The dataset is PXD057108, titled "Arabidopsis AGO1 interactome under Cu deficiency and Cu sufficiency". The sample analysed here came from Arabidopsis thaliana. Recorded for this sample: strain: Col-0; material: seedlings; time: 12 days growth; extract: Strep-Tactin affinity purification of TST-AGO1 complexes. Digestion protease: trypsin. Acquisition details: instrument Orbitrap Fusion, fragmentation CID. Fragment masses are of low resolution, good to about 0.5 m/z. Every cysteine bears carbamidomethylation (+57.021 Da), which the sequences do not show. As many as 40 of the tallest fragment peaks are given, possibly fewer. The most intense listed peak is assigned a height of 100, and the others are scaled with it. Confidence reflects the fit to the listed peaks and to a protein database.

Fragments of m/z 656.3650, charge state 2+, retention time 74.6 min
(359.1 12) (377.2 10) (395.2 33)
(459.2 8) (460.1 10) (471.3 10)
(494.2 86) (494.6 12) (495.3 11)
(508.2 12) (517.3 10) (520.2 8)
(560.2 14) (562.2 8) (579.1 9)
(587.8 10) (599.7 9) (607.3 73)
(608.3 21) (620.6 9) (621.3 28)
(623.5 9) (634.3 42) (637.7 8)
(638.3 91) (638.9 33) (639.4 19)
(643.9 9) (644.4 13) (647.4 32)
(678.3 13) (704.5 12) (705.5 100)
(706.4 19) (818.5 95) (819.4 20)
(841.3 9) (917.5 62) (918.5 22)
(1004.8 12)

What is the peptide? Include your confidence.
LFPLYAIVSSTT
Assignment confidence: 0.99

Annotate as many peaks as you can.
[(395.2, "y4+"), (471.3, "b4+"), (494.2, "y5+"), (607.3, "y6+"), (608.3, "y6+ isotope"), (634.3, "b5+"), (647.4, "prec-H2O++"), (678.3, "y7+"), (705.5, "b6+"), (706.4, "b6+ isotope"), (818.5, "b7+"), (819.4, "b7+ isotope"), (841.3, "y8+"), (917.5, "b8+"), (918.5, "b8+ isotope")]